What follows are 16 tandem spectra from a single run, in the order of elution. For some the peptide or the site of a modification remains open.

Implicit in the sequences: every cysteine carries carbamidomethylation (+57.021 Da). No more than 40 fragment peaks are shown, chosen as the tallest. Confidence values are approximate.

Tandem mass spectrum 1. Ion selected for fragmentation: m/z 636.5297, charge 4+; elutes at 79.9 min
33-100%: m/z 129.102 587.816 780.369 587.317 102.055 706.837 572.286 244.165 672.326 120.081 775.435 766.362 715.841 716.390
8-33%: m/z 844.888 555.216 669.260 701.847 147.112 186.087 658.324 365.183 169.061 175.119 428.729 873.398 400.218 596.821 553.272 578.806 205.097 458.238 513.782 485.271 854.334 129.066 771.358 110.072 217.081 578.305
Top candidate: TRWLNSGRGDEASEEGQNGSS[Phospho]PK isolated at M+1
Confidence in the match: probable, 85%
Lower-ranked matches: TRWLNSGRGDEASEEGQNGS[Phospho]SPK isolated at M+1, unlikely, 15%
Intensity explained: 51%
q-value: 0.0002
From protein: Alpha-adducin (ADD1, P35611)
Species: Homo sapiens
Fragment matches (best match): 147.112 = y1, 244.165 = y2, 555.216 = y5, 669.260 = y6, 854.334 = y8, 572.286 = b10(2+), 672.326 = b12(2+), 715.841 = b13(2+), 780.369 = b14(2+), 844.888 = b15(2+), 873.398 = b16(2+), 129.102 = y1-H2O, 400.218 = y4-H3PO4, 706.837 = b13-H2O(2+), 771.358 = b14-H2O(2+), 102.055 = imm(E)

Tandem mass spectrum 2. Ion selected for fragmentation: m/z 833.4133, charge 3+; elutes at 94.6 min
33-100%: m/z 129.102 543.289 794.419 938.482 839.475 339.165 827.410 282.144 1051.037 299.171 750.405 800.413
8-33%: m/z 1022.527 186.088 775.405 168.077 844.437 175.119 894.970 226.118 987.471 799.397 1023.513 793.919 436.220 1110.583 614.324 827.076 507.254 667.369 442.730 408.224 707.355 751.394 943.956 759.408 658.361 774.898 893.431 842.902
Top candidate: QGLGPASTTSPSPGPRS[Phospho]PKAPPSSR isolated at M+1
Confidence in the match: probable, 90%
Lower-ranked matches: QGLGPASTTSPS[Phospho]PGPRSPKAPPSSR isolated at M+1, unlikely, 10%
Intensity explained: 78%
From protein: Rho GTPase-activating protein 4 (ARHGAP4, P98171)
Species: Homo sapiens
Fragment matches (best match): 175.119 = y1, 543.289 = y5, 614.324 = y6, 839.475 = y8, 707.355 = y13(2+), 799.397 = y15(2+), 842.902 = y16(2+), 893.431 = y17(2+), 943.956 = y18(2+), 987.471 = y19(2+), 186.088 = b2, 299.171 = b3, 658.361 = y13-H3PO4(2+), 750.405 = y15-H3PO4(2+), 793.919 = y16-H3PO4(2+), 844.437 = y17-H3PO4(2+), 894.970 = y18-H3PO4(2+), 938.482 = y19-H3PO4(2+), 1022.527 = y21-H3PO4(2+), 1051.037 = y22-H3PO4(2+), 168.077 = b2-H2O, 282.144 = b3-NH3, 339.165 = b4-NH3, 436.220 = b5-NH3, 507.254 = b6-NH3, 800.413 = precursor-H3PO4(3+), 827.076 = precursor-H2O(3+), 827.410 = precursor-NH3(3+), 226.118 = int(GPA), 794.419 = y16-H3PO4(2+) 13C

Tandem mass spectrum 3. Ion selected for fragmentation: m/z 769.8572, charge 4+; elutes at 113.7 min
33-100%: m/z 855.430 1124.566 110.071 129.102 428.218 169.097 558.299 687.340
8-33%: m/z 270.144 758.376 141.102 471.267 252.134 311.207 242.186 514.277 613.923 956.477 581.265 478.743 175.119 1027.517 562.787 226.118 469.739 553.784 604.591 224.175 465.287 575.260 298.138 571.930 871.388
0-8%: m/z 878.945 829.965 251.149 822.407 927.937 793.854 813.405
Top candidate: LKS[Phospho]PKRPAS[Phospho]PSS[Phospho]PEHLPATPAESPAQR
Confidence in the match: likely, 70%
Lower-ranked matches: LKS[Phospho]PKRPAS[Phospho]PS[Phospho]SPEHLPATPAESPAQR, unlikely, 15%; LKS[Phospho]PKRPASPS[Phospho]S[Phospho]PEHLPATPAESPAQR, unlikely, 10%
From protein: Sin3 histone deacetylase corepressor complex component SDS3 (SUDS3, Q9H7L9)
Species: Homo sapiens
Fragment matches (best match): 175.119 = y1, 471.267 = y4, 558.299 = y5, 687.340 = y6, 758.376 = y7, 855.430 = y8, 428.218 = y8(2+), 956.477 = y9, 478.743 = y9(2+), 1027.517 = y10, 1124.566 = y11, 562.787 = y11(2+), 242.186 = b2, 613.923 = b15(3+), 469.739 = y9-H2O(2+), 553.784 = y11-H2O(2+), 224.175 = b2-H2O, 311.207 = b3-H3PO4, 514.277 = b9-H3PO4(2+), 871.388 = b15-H3PO4(2+), 141.102 = int(PA-CO), 169.097 = int(PA), 251.149 = int(HL), 252.134 = int(PAT-H2O), 270.144 = int(PAT), 298.138 = int(PAE), 110.071 = imm(H)

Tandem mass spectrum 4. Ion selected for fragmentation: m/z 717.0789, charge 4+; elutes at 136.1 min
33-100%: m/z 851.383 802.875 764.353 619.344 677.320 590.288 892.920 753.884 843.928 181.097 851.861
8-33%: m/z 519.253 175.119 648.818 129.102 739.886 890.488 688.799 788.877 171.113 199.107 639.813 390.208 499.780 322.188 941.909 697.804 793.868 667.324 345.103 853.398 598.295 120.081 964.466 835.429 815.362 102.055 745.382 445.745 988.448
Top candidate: LREQGTES[Phospho]RSST[Phospho]PLPTISSSAENTR isolated at M+1
Confidence in the match: unlikely, 15%
Lower-ranked matches: LREQGTESRS[Phospho]ST[Phospho]PLPTISSSAENTR isolated at M+1, unlikely, 10%; LREQGT[Phospho]ESRSST[Phospho]PLPTISSSAENTR isolated at M+1, unlikely, 10%; LREQGTESRSS[Phospho]T[Phospho]PLPTISSSAENTR isolated at M+1, unlikely, 10%
Fragment matches (best match): 175.119 = y1, 390.208 = y3, 519.253 = y4, 590.288 = y5, 677.320 = y6, 764.353 = y7, 851.383 = y8, 964.466 = y9, 851.861 = b14(2+), 697.804 = b12-H3PO4(2+), 802.875 = b14-H3PO4(2+), 941.909 = b16-H2O(2+), 171.113 = int(PT-CO), 181.097 = int(PT-H2O), 199.107 = int(PT), 102.055 = imm(E)

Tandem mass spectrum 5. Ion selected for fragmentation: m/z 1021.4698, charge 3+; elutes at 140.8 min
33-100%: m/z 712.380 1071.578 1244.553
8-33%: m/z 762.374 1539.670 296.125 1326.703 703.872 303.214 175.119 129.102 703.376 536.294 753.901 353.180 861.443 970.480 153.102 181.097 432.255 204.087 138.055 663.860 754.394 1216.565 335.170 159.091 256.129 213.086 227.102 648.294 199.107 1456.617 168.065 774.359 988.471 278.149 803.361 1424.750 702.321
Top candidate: WEETRTPESQPDT[Phospho]PPGTPLVSQDEKR isolated at M+2
Confidence in the match: probable, 90%
Intensity explained: 75%
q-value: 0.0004
From protein: Bifunctional polynucleotide phosphatase/kinase (PNKP, Q96T60)
Species: Homo sapiens
Fragment matches: 175.119 = y1, 303.214 = y2, 432.255 = y3, 762.374 = y6, 861.443 = y7, 1071.578 = y9, 536.294 = y9(2+), 1326.703 = y12, 663.860 = y12(2+), 712.380 = y13(2+), 702.321 = b5, 803.361 = b6, 1244.553 = b10, 1456.617 = b12, 703.376 = y13-H2O(2+), 703.872 = y13-NH3(2+), 753.901 = y14-H3PO4(2+), 1539.670 = b13-H3PO4, 1216.565 = a10, 181.097 = int(TP-H2O), 199.107 = int(TP), 213.086 = int(PD), 227.102 = int(PE), 256.129 = int(PGT), 353.180 = int(PPGT), 159.091 = imm(W)

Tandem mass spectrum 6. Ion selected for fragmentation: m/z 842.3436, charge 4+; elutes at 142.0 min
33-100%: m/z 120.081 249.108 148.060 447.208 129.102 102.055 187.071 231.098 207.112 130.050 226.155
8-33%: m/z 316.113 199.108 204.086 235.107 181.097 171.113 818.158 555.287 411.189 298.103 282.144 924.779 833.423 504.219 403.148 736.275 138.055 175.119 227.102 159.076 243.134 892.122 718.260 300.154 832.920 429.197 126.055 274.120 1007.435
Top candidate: FSGEEGEIEDDES[Phospho]GTENREEKDNIQPTTE isolated at M+2
Confidence in the match: unlikely, 35%
Lower-ranked matches: FSGEEGEIEDDESGT[Phospho]ENREEKDNIQPTTE isolated at M+2, unlikely, 10%; FSGEEGEIEDDES[Phospho]GTENREEKDN[Deamidated]IQPTTE isolated at M+1, unlikely, 5%; FSGEEGEIEDDES[Phospho]GTEN[Deamidated]REEKDNIQPTTE isolated at M+1, unlikely, 5%
Fragment matches (best match): 148.060 = y1, 249.108 = y2, 447.208 = y4, 235.107 = b2, 736.275 = b7, 130.050 = y1-H2O, 231.098 = y2-H2O, 429.197 = y4-H2O, 274.120 = b3-H2O, 718.260 = b7-H2O, 207.112 = a2, 159.076 = int(GT), 171.113 = int(PT-CO), 181.097 = int(PT-H2O), 187.071 = int(GE), 199.108 = int(PT), 243.134 = int(EI), 282.144 = int(GEI-H2O), 298.103 = int(GEE-H2O), 300.154 = int(GEI), 316.113 = int(GEE), 403.148 = int(SGEE), 102.055 = imm(E), 120.081 = imm(F)

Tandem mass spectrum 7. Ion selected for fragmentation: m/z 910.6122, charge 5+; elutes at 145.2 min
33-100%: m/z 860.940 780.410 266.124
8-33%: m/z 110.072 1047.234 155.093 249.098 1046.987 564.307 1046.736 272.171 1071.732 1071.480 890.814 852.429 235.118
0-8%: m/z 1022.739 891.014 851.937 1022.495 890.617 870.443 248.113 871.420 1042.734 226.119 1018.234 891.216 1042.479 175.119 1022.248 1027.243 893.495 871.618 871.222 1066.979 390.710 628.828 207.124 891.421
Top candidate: none found

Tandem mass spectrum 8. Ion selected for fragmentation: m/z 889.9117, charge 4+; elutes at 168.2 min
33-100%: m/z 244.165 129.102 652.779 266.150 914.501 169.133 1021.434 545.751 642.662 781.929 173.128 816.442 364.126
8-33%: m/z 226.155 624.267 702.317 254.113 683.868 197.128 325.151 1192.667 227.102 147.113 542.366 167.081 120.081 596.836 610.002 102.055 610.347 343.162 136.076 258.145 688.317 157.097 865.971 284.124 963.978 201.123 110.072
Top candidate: SLGYHGSSYS[Phospho]PEGVEPVS[Phospho]PVSSPSLTHDKGLPK isolated at M+1
Confidence in the match: possible, 60%
Lower-ranked matches: SLGYHGSS[Phospho]YSPEGVEPVS[Phospho]PVSSPSLTHDKGLPK isolated at M+1, unlikely, 15%; SLGYHGS[Phospho]SYSPEGVEPVS[Phospho]PVSSPSLTHDKGLPK isolated at M+1, unlikely, 15%
From protein: Nuclear receptor corepressor 2 (NCOR2, Q9Y618)
Species: Homo sapiens
Fragment matches (best match): 147.113 = y1, 244.165 = y2, 542.366 = y5, 1192.667 = y11, 596.836 = y11(2+), 683.868 = y13(2+), 781.929 = y15(2+), 642.662 = y18(3+), 201.123 = b2, 258.145 = b3, 702.317 = b7, 129.102 = y1-H2O, 226.155 = y2-H2O, 816.442 = y16-H3PO4(2+), 865.971 = y17-H3PO4(2+), 914.501 = y18-H3PO4(2+), 1021.434 = b10-H3PO4, 624.267 = b12-H3PO4(2+), 652.779 = b13-H3PO4(2+), 173.128 = a2, 157.097 = int(GV), 169.133 = int(PV-CO), 197.128 = int(PV), 227.102 = int(PE), 284.124 = int(PEG), 364.126 = int(PVS[Phospho]), 102.055 = imm(E), 110.072 = imm(H), 136.076 = imm(Y)

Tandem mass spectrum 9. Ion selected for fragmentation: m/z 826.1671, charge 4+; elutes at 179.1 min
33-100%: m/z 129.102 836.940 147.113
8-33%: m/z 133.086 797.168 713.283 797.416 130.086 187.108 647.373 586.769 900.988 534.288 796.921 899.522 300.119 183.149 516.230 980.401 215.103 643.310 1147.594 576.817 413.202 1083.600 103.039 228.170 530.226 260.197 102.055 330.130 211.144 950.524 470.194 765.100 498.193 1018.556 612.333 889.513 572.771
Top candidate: TGSDHTNPTS[Phospho]PLLVKPSDLLEENKINSSVK isolated at M+1
Confidence in the match: likely, 75%
Lower-ranked matches: TGSDHTNPT[Phospho]SPLLVKPSDLLEENKINSSVK isolated at M+1, unlikely, 15%
From protein: RalBP1-associated Eps domain-containing protein 1 (REPS1, Q96D71)
Species: Homo sapiens
Fragment matches (best match): 147.113 = y1, 534.288 = y5, 647.373 = y6, 889.513 = y8, 1018.556 = y9, 1147.594 = y10, 836.940 = y15(2+), 900.988 = y16(2+), 950.524 = y17(2+), 797.416 = y21(3+), 498.193 = b5, 713.283 = b7, 129.102 = y1-H2O, 130.086 = y1-NH3, 228.170 = y2-H2O, 980.401 = b10-H3PO4, 183.149 = int(PL-CO), 187.108 = int(SV), 211.144 = int(PL), 300.119 = int(PSD), 413.202 = int(PSDL), 102.055 = imm(E)

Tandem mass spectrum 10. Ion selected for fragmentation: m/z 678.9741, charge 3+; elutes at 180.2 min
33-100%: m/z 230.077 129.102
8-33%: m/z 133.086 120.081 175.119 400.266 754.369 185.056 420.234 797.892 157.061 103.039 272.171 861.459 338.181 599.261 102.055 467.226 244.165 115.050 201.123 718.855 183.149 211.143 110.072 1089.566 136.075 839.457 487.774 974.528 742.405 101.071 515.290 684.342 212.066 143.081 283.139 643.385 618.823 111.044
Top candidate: NN[Deamidated]LS[Phospho]ASMFDLSMKDKPR
Confidence in the match: unlikely, 35%
Lower-ranked matches: NNLSAS[Phospho]MFDLSMKDKPR isolated at M+1, unlikely, 25%; N[Deamidated]NLS[Phospho]ASMFDLSMKDKPR, unlikely, 25%
From protein: Rab11 family-interacting protein 5 (RAB11FIP5, Q9BXF6)
Species: Homo sapiens
Fragment matches (best match): 175.119 = y1, 272.171 = y2, 400.266 = y3, 515.290 = y4, 643.385 = y5, 861.459 = y7, 487.774 = y8(2+), 1089.566 = y9, 618.823 = y10(2+), 684.342 = y11(2+), 230.077 = b2, 718.855 = y12-H2O(2+), 754.369 = y13-H2O(2+), 797.892 = y14-H3PO4(2+), 212.066 = b2-H2O, 201.123 = int(LS), 120.081 = imm(F)

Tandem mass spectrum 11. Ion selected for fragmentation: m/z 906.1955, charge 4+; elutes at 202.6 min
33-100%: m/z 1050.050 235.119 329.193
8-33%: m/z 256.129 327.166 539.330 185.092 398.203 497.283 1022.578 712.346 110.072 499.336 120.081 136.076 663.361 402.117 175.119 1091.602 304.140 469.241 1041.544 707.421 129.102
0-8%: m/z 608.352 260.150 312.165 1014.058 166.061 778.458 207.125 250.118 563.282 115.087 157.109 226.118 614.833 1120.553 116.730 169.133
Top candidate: RKPDIMLPLFARPGMYPDPHS[Phospho]PFAVS[Phospho]PIPGR isolated at M+2
Confidence in the match: probable, 90%
Intensity explained: 64%
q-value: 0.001
From protein: ETS translocation variant 3 (ETV3, P41162)
Species: Homo sapiens
Fragment matches: 175.119 = y1, 329.193 = y3, 539.330 = y5, 1120.553 = y10, 497.283 = b4, 1050.050 = b18(2+), 157.109 = y1-H2O, 312.165 = y3-NH3, 608.352 = y6-H3PO4, 707.421 = y7-H3PO4, 778.458 = y8-H3PO4, 1022.578 = y10-H3PO4, 712.346 = y13-H3PO4(2+), 1041.544 = b18-NH3(2+), 207.125 = int(PH-CO), 235.119 = int(PH), 402.117 = int(PHS[Phospho]), 110.072 = imm(H), 120.081 = imm(F), 136.076 = imm(Y)

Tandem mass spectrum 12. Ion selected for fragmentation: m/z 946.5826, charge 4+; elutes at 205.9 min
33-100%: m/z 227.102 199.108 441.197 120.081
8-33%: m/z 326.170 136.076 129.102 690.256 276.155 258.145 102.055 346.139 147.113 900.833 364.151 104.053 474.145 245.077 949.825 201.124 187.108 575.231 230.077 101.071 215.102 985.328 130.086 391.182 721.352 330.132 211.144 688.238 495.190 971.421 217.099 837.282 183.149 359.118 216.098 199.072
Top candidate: FSEMMNNMGGDEDVDLPEVDGADDDS[Phospho]QDS[Phospho]DDEK isolated at M+2
Confidence in the match: probable, 85%
Intensity explained: 54%
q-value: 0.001
From protein: Prostaglandin E synthase 3 (PTGES3, Q15185)
Species: Homo sapiens
Fragment matches: 147.113 = y1, 276.155 = y2, 391.182 = y3, 364.151 = b3, 495.190 = b4, 129.102 = y1-H2O, 130.086 = y1-NH3, 258.145 = y2-H2O, 575.231 = y5-H3PO4, 690.256 = y6-H3PO4, 949.825 = y17-H3PO4(2+), 217.099 = b2-H2O, 346.139 = b3-H2O, 230.077 = int(GGD), 326.170 = int(DLP), 330.132 = int(DVD), 359.118 = int(GGDE), 441.197 = int(PEVD), 101.071 = imm(Q), 102.055 = imm(E), 104.053 = imm(M), 120.081 = imm(F)

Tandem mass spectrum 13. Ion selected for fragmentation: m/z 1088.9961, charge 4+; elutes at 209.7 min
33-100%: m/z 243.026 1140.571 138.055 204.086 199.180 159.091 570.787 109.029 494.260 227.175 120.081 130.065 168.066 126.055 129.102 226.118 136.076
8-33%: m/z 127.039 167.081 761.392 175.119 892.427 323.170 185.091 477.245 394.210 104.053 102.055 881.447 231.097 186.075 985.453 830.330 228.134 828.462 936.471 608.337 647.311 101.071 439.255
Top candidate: LITEPPQATLWS[Phospho]PSMVCGMTTPPTS[Phospho]PGNVPPDLSHPYSK isolated at M+2
Confidence in the match: unlikely, 25%
Lower-ranked matches: LITEPPQATLWSPSMVCGMTT[Phospho]PPTS[Phospho]PGNVPPDLSHPYSK isolated at M+2, unlikely, 5%; LITEPPQATLWS[Phospho]PSMVCGMTTPPT[Phospho]SPGNVPPDLSHPYSK isolated at M+2, unlikely, 5%; LITEPPQAT[Phospho]LWSPSMVCGMTTPPTS[Phospho]PGNVPPDLSHPYSK isolated at M+2, unlikely, 5%
Fragment matches (best match): 494.260 = y4, 1140.571 = y10, 570.787 = y10(2+), 985.453 = y18(2+), 227.175 = b2, 129.102 = y1-H2O, 936.471 = y18-H3PO4(2+), 439.255 = b4-H2O, 199.180 = a2, 323.170 = int(PPQ), 394.210 = int(PPQA), 608.337 = int(PPQATL), 647.311 = int(PPDLSH), 101.071 = imm(Q), 102.055 = imm(E), 104.053 = imm(M), 136.076 = imm(Y), 159.091 = imm(W)

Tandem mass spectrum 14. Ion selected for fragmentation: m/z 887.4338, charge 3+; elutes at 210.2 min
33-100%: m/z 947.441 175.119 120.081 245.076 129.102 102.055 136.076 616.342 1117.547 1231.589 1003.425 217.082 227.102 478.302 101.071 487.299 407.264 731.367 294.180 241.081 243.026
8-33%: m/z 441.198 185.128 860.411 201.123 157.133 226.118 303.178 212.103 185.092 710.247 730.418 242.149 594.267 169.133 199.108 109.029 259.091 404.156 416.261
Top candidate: SPS[Phospho]WTAPPVIALQNGLSEDEALQR isolated at M+1
Confidence in the match: possible, 40%
Lower-ranked matches: SPSWT[Phospho]APPVIALQNGLSEDEALQR isolated at M+1, unlikely, 30%; S[Phospho]PSWTAPPVIALQNGLSEDEALQR isolated at M+1, unlikely, 25%
From protein: AN1-type zinc finger protein 2B (ZFAND2B, Q8WV99)
Species: Homo sapiens
Fragment matches (best match): 175.119 = y1, 303.178 = y2, 416.261 = y3, 487.299 = y4, 616.342 = y5, 731.367 = y6, 860.411 = y7, 947.441 = y8, 1117.547 = y10, 1231.589 = y11, 185.092 = b2, 710.247 = b6, 1003.425 = b9, 294.180 = int(PPV), 407.264 = int(PPVI), 478.302 = int(PPVIA), 101.071 = imm(Q), 102.055 = imm(E)

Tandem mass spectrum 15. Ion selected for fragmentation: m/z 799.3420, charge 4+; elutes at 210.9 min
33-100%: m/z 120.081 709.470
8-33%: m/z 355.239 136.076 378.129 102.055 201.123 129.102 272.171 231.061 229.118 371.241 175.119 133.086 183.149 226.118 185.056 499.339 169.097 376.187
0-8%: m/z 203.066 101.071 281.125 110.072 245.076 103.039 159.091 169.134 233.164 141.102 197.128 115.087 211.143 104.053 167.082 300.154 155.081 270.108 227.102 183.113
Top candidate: DDFLDLAES[Phospho]PNASDTECS[Phospho]DEIPLKVPR isolated at M+1
Confidence in the match: unlikely, 30%
Lower-ranked matches: DDFLDLAES[Phospho]PNAS[Phospho]DTECSDEIPLKVPR isolated at M+1, unlikely, 30%; DDFLDLAES[Phospho]PNASDT[Phospho]ECSDEIPLKVPR isolated at M+1, unlikely, 15%; DDFLDLAESPNAS[Phospho]DTECS[Phospho]DEIPLKVPR isolated at M+1, unlikely, 5%
From protein: GRAM domain-containing protein 4 (GRAMD4, Q6IC98)
Species: Homo sapiens
Fragment matches (best match): 175.119 = y1, 272.171 = y2, 371.241 = y3, 499.339 = y4, 709.470 = y6, 355.239 = y6(2+), 231.061 = b2, 378.129 = b3, 203.066 = a2, 169.134 = int(VP-CO), 183.149 = int(IP-CO), 197.128 = int(VP), 201.123 = int(LD-CO), 211.143 = int(IP), 229.118 = int(LD), 245.076 = int(DE), 300.154 = int(DLA), 376.187 = int(DFL), 102.055 = imm(E), 120.081 = imm(F)

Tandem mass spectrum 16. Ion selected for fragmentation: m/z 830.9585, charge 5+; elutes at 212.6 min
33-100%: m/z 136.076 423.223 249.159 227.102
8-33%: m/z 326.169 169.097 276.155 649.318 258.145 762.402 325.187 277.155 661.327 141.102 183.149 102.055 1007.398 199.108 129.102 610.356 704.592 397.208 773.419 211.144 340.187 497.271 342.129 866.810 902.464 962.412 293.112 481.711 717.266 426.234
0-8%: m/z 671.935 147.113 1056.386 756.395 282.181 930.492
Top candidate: YLPLNTALYEPPLDPELPALDS[Phospho]DGDS[Phospho]DDGEDGRGDEK isolated at M+2
Confidence in the match: possible, 55%
Fragment matches: 147.113 = y1, 276.155 = y2, 661.327 = y6, 962.412 = y9, 481.711 = y9(2+), 277.155 = b2, 773.419 = b7, 129.102 = y1-H2O, 258.145 = y2-H2O, 1056.386 = y20-H3PO4(2+), 756.395 = b7-NH3, 249.159 = a2, 282.181 = int(LPA), 325.187 = int(PLN), 326.169 = int(PLD), 340.187 = int(PEL), 342.129 = int(DPE), 397.208 = int(PALD), 423.223 = int(PPLD), 426.234 = int(PLNT), 497.271 = int(PLNTA), 610.356 = int(PLNTAL), 649.318 = int(PPLDPE), 102.055 = imm(E), 136.076 = imm(Y)

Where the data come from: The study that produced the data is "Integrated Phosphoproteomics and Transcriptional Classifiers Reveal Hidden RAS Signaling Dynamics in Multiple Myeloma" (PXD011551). Sample origin: Homo sapiens. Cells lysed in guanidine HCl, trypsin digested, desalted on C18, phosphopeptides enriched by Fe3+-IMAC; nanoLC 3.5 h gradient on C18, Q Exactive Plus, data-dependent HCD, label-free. The sample: health: multiple myeloma; strain: AMO-1; extract: phosphopeptide enrichment (Fe3+-IMAC). Protease used: trypsin. These are HCD spectra acquired on Q Exactive Plus.